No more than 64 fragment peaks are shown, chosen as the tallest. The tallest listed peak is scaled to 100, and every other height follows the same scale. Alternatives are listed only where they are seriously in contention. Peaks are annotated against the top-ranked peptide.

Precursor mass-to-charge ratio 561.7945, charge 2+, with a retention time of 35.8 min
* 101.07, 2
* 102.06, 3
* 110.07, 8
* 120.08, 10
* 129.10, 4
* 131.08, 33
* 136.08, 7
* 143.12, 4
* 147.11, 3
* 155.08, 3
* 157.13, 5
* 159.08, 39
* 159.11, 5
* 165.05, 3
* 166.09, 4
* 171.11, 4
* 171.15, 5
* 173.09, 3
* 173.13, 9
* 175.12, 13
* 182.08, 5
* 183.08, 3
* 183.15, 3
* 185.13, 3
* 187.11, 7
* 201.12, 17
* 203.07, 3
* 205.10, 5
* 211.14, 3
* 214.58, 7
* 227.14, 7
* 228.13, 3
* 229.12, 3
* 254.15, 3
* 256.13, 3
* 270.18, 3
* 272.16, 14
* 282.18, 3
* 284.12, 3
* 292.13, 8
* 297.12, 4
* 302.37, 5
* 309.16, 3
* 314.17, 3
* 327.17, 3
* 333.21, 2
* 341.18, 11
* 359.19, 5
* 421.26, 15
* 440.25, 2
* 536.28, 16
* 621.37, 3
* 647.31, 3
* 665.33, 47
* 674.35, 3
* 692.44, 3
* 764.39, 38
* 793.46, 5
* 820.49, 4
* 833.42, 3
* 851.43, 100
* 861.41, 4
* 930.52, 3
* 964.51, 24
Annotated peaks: [(175.12, "y(1) +R"), (421.26, "y(3) +FV"), (536.28, "y(4) +D"), (665.33, "y(5) +E"), (764.39, "y(6) +V"), (851.43, "y(7) +S"), (964.51, "y(8) +L"), (159.08, "b(2) +SA"), (272.16, "b(3) +L"), (359.19, "b(4) +S"), (647.31, "y(5)-H2O"), (833.42, "y(7)-H2O"), (254.15, "b(3)-H2O"), (341.18, "b(4)-H2O"), (440.25, "b(5)-H2O"), (131.08, "a(2)"), (157.13, "int. AL-CO"), (159.11, "int. SV-CO"), (173.13, "int. LS-CO"), (185.13, "int. AL"), (187.11, "int. SV"), (201.12, "int. LS"), (229.12, "int. VE"), (102.06, "imm. E"), (120.08, "imm. F")]
Likeliest peptide: SALSVEDFVR [almost certain, 99%]
Molecular formula: C49H79N13O17
Error: +2.5 ppm
Cleavages seen: 7 of 9
Source protein: ATP-dependent protease ATPase subunit HslU (hslU, Q5ZXU0)
Species: Legionella pneumophila
Specificity: one end was not made by the enzyme

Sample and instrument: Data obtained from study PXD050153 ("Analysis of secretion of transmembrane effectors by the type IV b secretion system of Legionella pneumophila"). Sample source (organism): Legionella pneumophila. Protein cleavage by trypsin. Which instrument and fragmentation? Q Exactive and HCD.